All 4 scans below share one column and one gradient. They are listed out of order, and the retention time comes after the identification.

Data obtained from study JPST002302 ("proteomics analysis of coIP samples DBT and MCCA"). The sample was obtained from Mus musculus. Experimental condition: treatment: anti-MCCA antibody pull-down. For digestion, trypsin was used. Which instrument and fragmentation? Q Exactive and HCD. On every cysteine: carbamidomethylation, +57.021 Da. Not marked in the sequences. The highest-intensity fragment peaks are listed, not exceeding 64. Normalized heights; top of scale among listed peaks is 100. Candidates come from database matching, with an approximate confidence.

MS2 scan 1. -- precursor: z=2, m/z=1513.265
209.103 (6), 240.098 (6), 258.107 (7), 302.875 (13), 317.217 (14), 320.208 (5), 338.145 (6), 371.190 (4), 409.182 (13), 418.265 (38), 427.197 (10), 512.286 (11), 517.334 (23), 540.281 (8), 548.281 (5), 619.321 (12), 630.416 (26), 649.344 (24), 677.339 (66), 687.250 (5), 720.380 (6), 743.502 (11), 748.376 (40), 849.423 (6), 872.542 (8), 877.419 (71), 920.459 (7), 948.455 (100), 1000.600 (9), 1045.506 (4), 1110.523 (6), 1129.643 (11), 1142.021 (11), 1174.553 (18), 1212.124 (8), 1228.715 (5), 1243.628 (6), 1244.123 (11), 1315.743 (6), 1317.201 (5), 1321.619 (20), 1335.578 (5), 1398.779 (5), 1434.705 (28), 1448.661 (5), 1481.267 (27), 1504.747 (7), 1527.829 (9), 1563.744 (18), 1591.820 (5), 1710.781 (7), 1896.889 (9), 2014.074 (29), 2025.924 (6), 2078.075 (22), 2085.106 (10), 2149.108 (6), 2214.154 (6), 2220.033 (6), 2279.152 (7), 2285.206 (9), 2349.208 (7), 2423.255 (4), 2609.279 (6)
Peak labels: y(3) (317.217); y(4) (418.265); y(5) (517.334); y(6) (630.416); y(7) (743.502); y(8) (872.542); y(9) (1000.600); y(10) (1129.643); y(11) (1228.715); y(12) (1315.743); y(14) (1591.820); y(18) (2078.075); y(19) (2149.108); y(22)++ (1243.628); b(4) (427.197); b(5) (540.281); b(6) (677.339); b(7) (748.376); b(8) (877.419); b(9) (948.455); b(10) (1045.506); b(11) (1174.553); b(12) (1321.619); b(13) (1434.705); b(14) (1563.744); b(15) (1710.781); b(17) (1896.889); b(18) (2025.924); b(20)++ (1142.021); y(13)-CH4SO (1398.779); y(14)-CH4SO (1527.829); y(18)-CH4SO (2014.074); y(19)-CH4SO (2085.106); y(20)-CH4SO (2214.154); b(4)-H2O (409.182); a(5) (512.286); a(6) (649.344); a(7) (720.380); a(8) (849.423); a(9) (920.459); p-CH4SO++ (1481.267); p-NH3++ (1504.747); internal HA (209.103); internal EQ-H2O (240.098); internal EQ (258.107); internal HAE (338.145); internal QEI (371.190); internal PIHAE (548.281); internal PIHAEA (619.321); y(22)++ isotope (1244.123)
Suggested sequence: (-17.03)-QFAPIHAEAPEFIEM(+15.99)SVEQEILVTGIK (confidence 0.98)
Recorded at 41.4 min

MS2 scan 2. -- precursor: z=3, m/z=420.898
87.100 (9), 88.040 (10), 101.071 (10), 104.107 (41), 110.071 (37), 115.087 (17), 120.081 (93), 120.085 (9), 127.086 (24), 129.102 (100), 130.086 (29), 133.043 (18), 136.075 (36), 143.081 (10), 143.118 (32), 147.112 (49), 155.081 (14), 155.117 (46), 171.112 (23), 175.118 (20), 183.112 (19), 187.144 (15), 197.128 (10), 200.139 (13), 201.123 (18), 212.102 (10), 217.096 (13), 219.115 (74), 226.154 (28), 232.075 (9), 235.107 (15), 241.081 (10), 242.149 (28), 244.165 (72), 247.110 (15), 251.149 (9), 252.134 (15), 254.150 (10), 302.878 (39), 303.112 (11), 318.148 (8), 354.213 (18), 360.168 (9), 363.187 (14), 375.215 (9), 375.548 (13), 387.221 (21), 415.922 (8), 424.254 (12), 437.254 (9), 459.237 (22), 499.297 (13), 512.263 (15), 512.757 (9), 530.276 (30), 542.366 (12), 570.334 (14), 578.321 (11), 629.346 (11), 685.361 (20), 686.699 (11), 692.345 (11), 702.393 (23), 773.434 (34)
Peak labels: y(1) (147.112); y(2) (244.165); y(5) (542.366); y(6) (702.393); y(7) (773.434); y(7)++ (387.221); b(2) (247.110); b(3) (318.148); y(1)-H2O (129.102); y(1)-NH3 (130.086); y(2)-H2O (226.154); y(6)-NH3 (685.361); b(2)-CH4SO (183.112); b(3)-CH4SO (254.150); b(5)-CH4SO (424.254); a(2) (219.115); internal VAA (242.149); internal ACA (303.112); internal CAK (360.168); internal CAKV (459.237); Imm-C(cam) (133.043)
Suggested sequence: M(+15.99)VAAVACAKVPK (confidence 0.99)
Recorded at 10.4 min

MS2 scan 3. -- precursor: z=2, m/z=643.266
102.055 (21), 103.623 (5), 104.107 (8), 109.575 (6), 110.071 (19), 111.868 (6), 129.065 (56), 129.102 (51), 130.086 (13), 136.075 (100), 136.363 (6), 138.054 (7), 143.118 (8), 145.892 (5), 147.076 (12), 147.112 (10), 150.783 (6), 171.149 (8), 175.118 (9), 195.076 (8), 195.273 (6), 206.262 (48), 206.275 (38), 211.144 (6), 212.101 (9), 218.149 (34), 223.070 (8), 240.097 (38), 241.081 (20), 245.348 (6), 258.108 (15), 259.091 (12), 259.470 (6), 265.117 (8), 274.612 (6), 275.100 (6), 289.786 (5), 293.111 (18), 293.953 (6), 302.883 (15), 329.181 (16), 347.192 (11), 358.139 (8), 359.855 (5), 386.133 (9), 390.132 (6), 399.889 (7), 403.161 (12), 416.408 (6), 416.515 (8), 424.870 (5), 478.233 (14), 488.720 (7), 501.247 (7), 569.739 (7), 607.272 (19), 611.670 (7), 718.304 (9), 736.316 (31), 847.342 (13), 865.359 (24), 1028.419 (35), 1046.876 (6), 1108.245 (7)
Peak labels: y(1) (147.112); y(2) (218.149); y(3) (347.192); y(4) (478.233); y(5) (607.272); y(6) (736.316); y(7) (865.359); y(8) (1028.419); b(2) (258.108); y(1)-H2O (129.102); y(1)-NH3 (130.086); y(3)-H2O (329.181); y(6)-H2O (718.304); y(7)-H2O (847.342); y(9)-H2O++ (569.739); b(2)-H2O (240.097); b(2)-NH3 (241.081); b(3)-H2O (403.161); a(1) (102.055); internal EE (259.091); internal YE-CO (265.117); internal YE-H2O (275.100); internal YE (293.111); internal EEM (390.132); Imm-Y (136.075)
Suggested sequence: EQYEEEMEAK (confidence 0.99)
Recorded at 11.8 min

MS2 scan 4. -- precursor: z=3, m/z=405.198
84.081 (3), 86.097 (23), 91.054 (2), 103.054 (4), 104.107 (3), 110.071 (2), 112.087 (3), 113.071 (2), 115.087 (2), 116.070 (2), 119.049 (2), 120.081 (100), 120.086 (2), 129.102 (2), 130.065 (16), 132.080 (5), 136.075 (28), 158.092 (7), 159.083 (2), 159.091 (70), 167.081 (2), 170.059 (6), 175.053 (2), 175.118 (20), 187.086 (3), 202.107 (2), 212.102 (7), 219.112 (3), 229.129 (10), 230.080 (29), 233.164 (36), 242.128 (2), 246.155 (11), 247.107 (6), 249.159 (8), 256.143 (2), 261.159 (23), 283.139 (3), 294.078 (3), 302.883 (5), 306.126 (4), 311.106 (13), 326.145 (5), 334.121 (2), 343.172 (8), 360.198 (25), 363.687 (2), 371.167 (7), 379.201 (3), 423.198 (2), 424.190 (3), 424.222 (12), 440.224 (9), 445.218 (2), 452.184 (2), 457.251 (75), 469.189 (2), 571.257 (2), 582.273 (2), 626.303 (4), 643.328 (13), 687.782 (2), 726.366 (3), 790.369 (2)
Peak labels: y(1) (175.118); y(2) (246.155); y(3) (360.198); y(4) (457.251); y(4)++ (229.129); y(5) (643.328); y(6) (790.369); b(2) (261.159); b(3) (424.222); b(4) (571.257); y(1)-NH3 (158.092); y(3)-NH3 (343.172); y(4)-NH3 (440.224); y(5)-NH3 (626.303); y(6)-CH4SO (726.366); a(2) (233.164); internal PN (212.102); internal PNA (283.139); internal M(+15.99)W-CO (306.126); internal YM(+15.99) (311.106); internal M(+15.99)W (334.121); internal LYM(+15.99) (424.190); Imm-L/I (86.097); Imm-R-NH3 (112.087); Imm-F (120.081); Imm-Y (136.075); Imm-W (159.091)
Suggested sequence: FLYM(+15.99)WPNAR (confidence 0.99)
Recorded at 25.3 min